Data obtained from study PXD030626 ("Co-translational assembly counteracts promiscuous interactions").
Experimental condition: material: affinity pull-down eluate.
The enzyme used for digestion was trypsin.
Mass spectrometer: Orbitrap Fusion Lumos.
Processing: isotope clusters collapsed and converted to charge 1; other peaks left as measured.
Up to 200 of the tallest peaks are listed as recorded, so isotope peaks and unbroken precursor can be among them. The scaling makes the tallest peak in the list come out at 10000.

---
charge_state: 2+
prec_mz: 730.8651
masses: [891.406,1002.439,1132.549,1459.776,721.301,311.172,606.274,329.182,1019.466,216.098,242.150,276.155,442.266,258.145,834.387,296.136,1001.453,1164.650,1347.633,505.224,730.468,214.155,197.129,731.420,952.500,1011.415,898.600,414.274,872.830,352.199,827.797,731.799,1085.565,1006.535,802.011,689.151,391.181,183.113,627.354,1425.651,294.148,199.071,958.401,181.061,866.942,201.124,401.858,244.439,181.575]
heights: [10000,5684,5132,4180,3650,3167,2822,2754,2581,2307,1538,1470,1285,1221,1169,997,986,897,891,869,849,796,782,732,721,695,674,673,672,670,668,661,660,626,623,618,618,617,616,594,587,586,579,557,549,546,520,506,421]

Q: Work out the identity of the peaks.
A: 276.155 y2 +EK, 391.181 y3 +D, 505.224 y4 +N, 606.274 y5 +T, 721.301 y6 +D, 834.387 y7 +I, 891.406 y8 +G, 1019.466 y9 +Q, 1132.549 y10 +L, 1347.633 y12 +SQ, 201.124 b2 +IS, 329.182 b3 +Q, 442.266 b4 +L, 258.145 y2-H2O, 1001.453 y9-H2O, 1002.439 y9-NH3, 183.113 b2-H2O, 311.172 b3-H2O, 414.274 a4, 214.155 int QL-CO, 216.098 int SQ, 242.150 int QL

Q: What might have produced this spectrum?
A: ISQLQGIDTNDEK (prob. 99%)

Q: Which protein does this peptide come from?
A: Exocyst complex component SEC3 (SEC3, P33332), residues 878 to 890.

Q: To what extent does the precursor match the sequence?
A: Since the calculated m/z is 730.8650, the error works out to +0.1 ppm.

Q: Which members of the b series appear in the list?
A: b2, b3 and b4.